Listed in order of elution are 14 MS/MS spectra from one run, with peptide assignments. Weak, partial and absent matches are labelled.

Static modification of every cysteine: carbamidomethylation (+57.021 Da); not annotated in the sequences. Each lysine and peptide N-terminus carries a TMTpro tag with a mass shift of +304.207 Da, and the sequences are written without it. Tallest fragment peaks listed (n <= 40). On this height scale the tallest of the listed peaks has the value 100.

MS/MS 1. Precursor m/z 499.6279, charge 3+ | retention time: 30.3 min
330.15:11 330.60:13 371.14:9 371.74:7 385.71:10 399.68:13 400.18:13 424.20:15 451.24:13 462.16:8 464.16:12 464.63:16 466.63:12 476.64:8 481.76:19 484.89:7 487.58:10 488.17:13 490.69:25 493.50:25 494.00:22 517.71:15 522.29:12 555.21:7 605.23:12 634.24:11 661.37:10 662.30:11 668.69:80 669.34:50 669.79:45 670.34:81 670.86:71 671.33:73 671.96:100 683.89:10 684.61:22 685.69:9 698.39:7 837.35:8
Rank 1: RQEEQAK
Estimated confidence: highly likely
Mods: only the fixed ones; Matched intensity: 8%; Organism: Streptomyces formicae; Observed mass: 1495.862 Da
Peaks accounted for: 494.00 prec-H2O 3+; 424.20 b4 2+; 488.17 b5 2+; 451.24 y1; 522.29 y2

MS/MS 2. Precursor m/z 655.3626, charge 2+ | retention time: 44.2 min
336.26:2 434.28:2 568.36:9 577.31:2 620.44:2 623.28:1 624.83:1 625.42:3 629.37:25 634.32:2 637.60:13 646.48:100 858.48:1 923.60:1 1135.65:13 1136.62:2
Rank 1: ELGYRPDR
Estimated confidence: highly likely
Mods: only the fixed ones; Matched intensity: 71%; Observed mass: 1308.711 Da
Peaks accounted for: 646.48 prec-H2O 2+; 1135.65 b7; 568.36 b7 2+; 1136.62 b7 13C; 434.28 b1; 923.60 b5; 858.48 y7-H2O

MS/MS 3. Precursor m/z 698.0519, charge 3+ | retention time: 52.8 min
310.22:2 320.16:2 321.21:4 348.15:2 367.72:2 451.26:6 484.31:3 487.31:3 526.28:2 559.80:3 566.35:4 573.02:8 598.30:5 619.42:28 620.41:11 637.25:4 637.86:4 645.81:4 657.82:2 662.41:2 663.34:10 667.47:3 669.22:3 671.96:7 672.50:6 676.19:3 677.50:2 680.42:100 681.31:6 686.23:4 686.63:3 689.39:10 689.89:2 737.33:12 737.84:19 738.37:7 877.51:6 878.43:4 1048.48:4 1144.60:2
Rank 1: AAAEETPAVEEAPAK
Estimated confidence: highly likely
Mods: only the fixed ones; Matched intensity: 29%; Organism: Streptomyces formicae; Observed mass: 2091.134 Da
Peaks accounted for: 619.42 y3; 737.84 b12 2+; 620.41 y3 13C; 573.02 b9 2+; 451.26 y1; 672.50 y4-H2O; 877.51 b6; 559.80 y8 2+; 310.22 y3 2+; 1144.60 b9

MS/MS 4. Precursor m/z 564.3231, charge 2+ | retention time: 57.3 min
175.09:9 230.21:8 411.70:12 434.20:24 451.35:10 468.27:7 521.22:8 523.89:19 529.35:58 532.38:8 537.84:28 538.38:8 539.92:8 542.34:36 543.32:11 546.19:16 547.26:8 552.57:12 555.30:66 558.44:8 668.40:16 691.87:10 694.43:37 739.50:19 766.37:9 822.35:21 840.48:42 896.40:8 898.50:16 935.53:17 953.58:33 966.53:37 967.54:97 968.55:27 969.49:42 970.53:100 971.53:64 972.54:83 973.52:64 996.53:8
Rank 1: ESFATIR
Estimated confidence: almost certain
Mods: only the fixed ones; Matched intensity: 24%; Organism: Streptomyces formicae; Observed mass: 1126.632 Da
Peaks accounted for: 555.30 prec-H2O 2+; 840.48 b5; 694.43 y6; 953.58 b6; 434.20 b1; 739.50 b4; 935.53 b6-H2O; 668.40 b3; 175.09 y1; 521.22 b2

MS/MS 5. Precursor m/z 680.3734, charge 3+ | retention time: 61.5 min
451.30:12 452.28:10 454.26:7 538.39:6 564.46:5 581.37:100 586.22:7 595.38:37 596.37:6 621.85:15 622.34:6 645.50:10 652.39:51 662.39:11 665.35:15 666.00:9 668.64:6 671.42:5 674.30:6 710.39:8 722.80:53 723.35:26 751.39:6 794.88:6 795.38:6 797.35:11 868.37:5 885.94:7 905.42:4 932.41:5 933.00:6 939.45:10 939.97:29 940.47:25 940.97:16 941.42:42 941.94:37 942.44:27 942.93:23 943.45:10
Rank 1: RFGLEYTASDGSK
Estimated confidence: almost certain
Mods: only the fixed ones; Matched intensity: 28%; Organism: Streptomyces formicae; Observed mass: 2038.098 Da
Peaks accounted for: 722.80 b10 2+; 595.38 y3; 665.35 b3 or b9 2+; 621.85 b8 2+; 451.30 y1; 797.35 y5; 710.39 y4; 454.26 b5 2+; 586.22 b7 2+; 538.39 y2; 596.37 y3 13C; 751.39 b11 2+; 794.88 b12 2+; 868.37 y6

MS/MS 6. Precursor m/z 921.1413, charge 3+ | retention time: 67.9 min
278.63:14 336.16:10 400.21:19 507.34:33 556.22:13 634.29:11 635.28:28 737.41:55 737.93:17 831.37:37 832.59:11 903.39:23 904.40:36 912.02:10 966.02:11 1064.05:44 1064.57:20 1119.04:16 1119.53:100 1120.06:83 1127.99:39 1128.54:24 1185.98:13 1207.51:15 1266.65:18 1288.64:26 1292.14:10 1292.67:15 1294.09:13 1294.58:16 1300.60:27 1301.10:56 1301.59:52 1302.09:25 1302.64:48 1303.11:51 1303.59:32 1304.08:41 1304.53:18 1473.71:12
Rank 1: SDQPVPTSGDIYLIGGGEDRPQR
Estimated confidence: highly likely
Mods: only the fixed ones; Matched intensity: 34%; Organism: Streptomyces formicae; Observed mass: 2760.402 Da
Peaks accounted for: 737.41 y13 2+; 1064.05 y20 2+; 1127.99 y21 2+; 831.37 b5; 507.34 b2; 635.28 b3; 1288.64 b10; 400.21 y3; 1294.58 b22 2+; 1119.04 y21-H2O 2+; 278.63 y4 2+; 556.22 y4; 1185.98 y22 2+; 1473.71 y13; 966.02 y18 2+; 336.16 y5 2+

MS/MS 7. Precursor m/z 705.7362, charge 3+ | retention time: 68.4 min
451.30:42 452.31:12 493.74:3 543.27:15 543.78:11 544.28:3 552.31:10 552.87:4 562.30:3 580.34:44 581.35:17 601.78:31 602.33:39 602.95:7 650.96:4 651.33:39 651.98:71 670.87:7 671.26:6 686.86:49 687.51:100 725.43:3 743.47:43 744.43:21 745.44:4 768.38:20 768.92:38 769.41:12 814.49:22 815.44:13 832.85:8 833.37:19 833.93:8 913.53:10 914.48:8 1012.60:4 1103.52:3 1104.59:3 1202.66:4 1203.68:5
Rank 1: AIAENGGSVVVAYEK
Estimated confidence: highly likely
Mods: only the fixed ones; Matched intensity: 60%; Organism: Streptomyces formicae; Observed mass: 2114.187 Da
Peaks accounted for: 686.86 b12 2+; 580.34 y2; 743.47 y3; 451.30 y1; 651.33 b11 2+; 602.33 b10 2+; 768.92 b13 2+; 814.49 y4; 744.43 y3 13C; 833.37 b14 2+; 581.35 y2 13C; 543.27 b9-H2O 2+; 815.44 y4 13C; 452.31 y1 13C; 552.31 b9 2+; 913.53 y5; 914.48 y5 13C; 1012.60 y6; 1202.66 b10; 562.30 y2-H2O; 493.74 b8-H2O 2+; 725.43 y3-H2O; 1103.52 b9

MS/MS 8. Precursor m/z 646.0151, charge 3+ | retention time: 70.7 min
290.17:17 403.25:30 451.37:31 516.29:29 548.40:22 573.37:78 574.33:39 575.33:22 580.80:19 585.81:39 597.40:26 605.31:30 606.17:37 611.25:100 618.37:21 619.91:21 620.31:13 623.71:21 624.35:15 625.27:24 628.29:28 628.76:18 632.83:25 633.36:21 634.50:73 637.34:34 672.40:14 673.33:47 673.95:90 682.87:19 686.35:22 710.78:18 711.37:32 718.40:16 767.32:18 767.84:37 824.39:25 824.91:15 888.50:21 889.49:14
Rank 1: TQALNSEDTVGLLDR
Estimated confidence: highly likely
Mods: only the fixed ones; Matched intensity: 34%; Organism: Streptomyces formicae; Observed mass: 1935.023 Da
Peaks accounted for: 573.37 y5; 673.33 b10-H2O 2+; 574.33 y5 13C; 767.84 b12 2+; 605.31 b3; 403.25 y3; 516.29 y4; 632.83 b9 2+; 888.50 y8; 710.78 b11 2+; 290.17 y2; 718.40 b4; 672.40 y6; 889.49 y8 13C

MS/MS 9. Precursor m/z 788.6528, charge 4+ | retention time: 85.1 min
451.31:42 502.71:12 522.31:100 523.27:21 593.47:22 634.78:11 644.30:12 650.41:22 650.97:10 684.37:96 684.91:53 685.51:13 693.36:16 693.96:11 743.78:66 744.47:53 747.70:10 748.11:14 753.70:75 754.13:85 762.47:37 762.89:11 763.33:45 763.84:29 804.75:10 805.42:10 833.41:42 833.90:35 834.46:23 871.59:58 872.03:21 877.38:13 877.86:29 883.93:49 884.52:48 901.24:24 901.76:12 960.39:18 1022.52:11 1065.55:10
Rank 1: ETTEGTVYTVTGGDWDEVVQSAAK
Estimated confidence: highly likely
Mods: only the fixed ones; Matched intensity: 23%; Organism: Streptomyces formicae; Observed mass: 3150.582 Da
Peaks accounted for: 522.31 y2; 883.93 y14 2+; 451.31 y1; 833.41 y13 2+; 593.47 y3; 523.27 y2 13C; 1022.52 b7; 1065.55 y17 2+

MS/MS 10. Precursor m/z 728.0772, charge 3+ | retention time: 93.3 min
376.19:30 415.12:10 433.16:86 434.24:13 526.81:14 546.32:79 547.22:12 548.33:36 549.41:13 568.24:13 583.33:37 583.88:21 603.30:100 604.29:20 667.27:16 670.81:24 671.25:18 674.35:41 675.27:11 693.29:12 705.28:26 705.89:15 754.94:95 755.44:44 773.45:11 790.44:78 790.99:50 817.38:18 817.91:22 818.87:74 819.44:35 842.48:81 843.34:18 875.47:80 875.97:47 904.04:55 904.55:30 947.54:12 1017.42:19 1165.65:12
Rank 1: GLAPAQPLIDEVAGLGSNR
Estimated confidence: highly likely
Mods: only the fixed ones; Matched intensity: 72%; Organism: Streptomyces formicae; Observed mass: 2181.210 Da
Peaks accounted for: 603.30 y6; 754.94 b12 2+; 433.16 y4; 842.48 b6; 875.47 b15 2+; 546.32 y5 or b3; 790.44 b13 2+; 818.87 y16 2+ or b14 2+; 904.04 b16 2+; 674.35 y7; 583.33 b9 2+; 376.19 y3; 705.28 b11 2+; 670.81 y13 2+; 604.29 y6 13C; 1017.42 y10; 843.34 b6 13C; 526.81 b8 2+; 434.24 y4 13C; 947.54 b17 2+; 1165.65 b9; 675.27 y7 13C; 773.45 y8; 415.12 y4-H2O

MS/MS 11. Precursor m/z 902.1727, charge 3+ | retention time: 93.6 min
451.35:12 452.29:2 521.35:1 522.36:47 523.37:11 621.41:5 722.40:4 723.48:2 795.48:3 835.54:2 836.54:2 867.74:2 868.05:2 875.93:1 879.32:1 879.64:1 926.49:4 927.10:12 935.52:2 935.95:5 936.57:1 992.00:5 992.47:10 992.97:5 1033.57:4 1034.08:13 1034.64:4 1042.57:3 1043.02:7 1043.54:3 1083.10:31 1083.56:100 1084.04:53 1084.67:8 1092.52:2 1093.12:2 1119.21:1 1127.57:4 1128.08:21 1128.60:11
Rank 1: IFTEPQQGATYDTLLTVAK
Estimated confidence: highly likely
Mods: only the fixed ones; Matched intensity: 56%; Organism: Streptomyces formicae; Observed mass: 2703.496 Da
Peaks accounted for: 1083.56 b17-H2O 2+; 522.36 y2; 1128.08 b18 2+; 451.35 y1; 523.37 y2 13C; 992.47 b15 2+; 621.41 y3; 1033.57 b16-H2O 2+; 722.40 y4; 926.49 b14-H2O 2+; 795.48 b4; 1042.57 b16 2+; 935.52 b14 2+; 835.54 y5; 723.48 y4 13C; 452.29 y1 13C

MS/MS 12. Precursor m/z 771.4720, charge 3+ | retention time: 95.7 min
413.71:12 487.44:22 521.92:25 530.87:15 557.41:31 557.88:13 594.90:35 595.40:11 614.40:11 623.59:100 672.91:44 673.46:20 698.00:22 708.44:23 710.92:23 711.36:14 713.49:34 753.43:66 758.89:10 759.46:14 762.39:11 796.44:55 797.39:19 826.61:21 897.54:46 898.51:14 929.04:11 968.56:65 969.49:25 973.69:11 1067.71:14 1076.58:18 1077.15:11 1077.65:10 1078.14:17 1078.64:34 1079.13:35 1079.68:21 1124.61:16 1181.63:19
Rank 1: FTGTPFSGLVLKPLAR
Estimated confidence: about even
Observed mass: 2311.394 Da
Peaks accounted for: 753.43 y11 2+; 968.56 b13-H2O 2+; 711.36 b4; 929.04 b12 2+

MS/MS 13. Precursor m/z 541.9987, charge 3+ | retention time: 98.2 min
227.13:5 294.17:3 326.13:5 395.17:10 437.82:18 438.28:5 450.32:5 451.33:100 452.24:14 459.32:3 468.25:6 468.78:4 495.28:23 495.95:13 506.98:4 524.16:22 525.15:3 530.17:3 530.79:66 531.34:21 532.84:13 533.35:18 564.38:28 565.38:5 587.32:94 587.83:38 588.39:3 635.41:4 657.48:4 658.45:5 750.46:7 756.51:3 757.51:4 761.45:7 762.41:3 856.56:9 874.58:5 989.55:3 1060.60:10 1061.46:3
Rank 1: LDDLIDAIK
Estimated confidence: almost certain
Mods: only the fixed ones; Matched intensity: 70%; Organism: Streptomyces formicae; Observed mass: 1622.974 Da
Peaks accounted for: 451.33 y1; 587.32 b8 2+; 530.79 b7 2+; 564.38 y2; 495.28 b6 2+; 437.82 b5 2+; 533.35 b2; 452.24 y1 13C; 1060.60 b7; 856.56 b5-H2O; 750.46 y4; 761.45 b4; 874.58 b5; 565.38 y2 13C; 635.41 y3; 1061.46 b7 13C; 989.55 b6; 762.41 b4 13C

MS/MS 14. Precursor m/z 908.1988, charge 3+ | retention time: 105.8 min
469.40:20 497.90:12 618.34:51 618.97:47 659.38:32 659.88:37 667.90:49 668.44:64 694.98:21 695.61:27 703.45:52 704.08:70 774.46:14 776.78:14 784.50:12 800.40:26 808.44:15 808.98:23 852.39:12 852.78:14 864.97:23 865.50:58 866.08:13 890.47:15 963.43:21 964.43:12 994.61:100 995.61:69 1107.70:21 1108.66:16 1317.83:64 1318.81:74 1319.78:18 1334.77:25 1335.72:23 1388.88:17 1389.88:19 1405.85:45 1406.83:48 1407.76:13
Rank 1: AGLDLYGQLVAPILPLPAEQAIR
Estimated confidence: highly likely
Mods: only the fixed ones; Matched intensity: 51%; Organism: Streptomyces formicae; Observed mass: 2721.575 Da
Peaks accounted for: 994.61 y9 or b7; 1317.83 y12; 703.45 b11 2+; 618.34 b9 2+; 667.90 b10 2+; 1406.83 b11 13C; 1405.85 b11; 659.88 y12 2+; 1334.77 b10; 864.97 y16 2+ or b14 2+; 1335.72 b10 13C; 1107.70 y10; 694.98 y13 2+; 469.40 y4-H2O or b6 2+; 1388.88 y13; 1108.66 y10 13C; 808.44 b13 2+; 774.46 b5; 497.90 y9 2+ or b7 2+; 784.50 y7

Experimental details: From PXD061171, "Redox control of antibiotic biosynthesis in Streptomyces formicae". Derived from Streptomyces formicae. Sample conditions: material: whole-cell biomass; medium: SFM agar; time: 5 days growth. Proteolysis: trypsin. MS instrument: Orbitrap Eclipse | fragmentation: CID. Low-resolution MS/MS; allow 0.5 m/z on fragment masses.